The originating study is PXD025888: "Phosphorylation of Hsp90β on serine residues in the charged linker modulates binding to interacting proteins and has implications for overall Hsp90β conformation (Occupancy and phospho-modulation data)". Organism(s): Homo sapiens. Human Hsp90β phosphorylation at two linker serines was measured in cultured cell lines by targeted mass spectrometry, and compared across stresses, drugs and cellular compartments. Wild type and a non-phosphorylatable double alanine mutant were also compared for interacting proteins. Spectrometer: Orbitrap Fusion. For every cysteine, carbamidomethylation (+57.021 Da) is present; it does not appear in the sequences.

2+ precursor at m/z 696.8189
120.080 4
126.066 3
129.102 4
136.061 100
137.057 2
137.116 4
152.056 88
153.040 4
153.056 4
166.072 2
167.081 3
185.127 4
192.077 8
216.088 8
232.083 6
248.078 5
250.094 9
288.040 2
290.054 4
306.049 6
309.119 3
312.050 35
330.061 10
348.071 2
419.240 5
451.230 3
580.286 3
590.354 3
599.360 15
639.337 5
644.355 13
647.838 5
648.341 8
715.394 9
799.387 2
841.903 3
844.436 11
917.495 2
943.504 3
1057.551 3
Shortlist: unknown
Observed mass: 1391.623 Da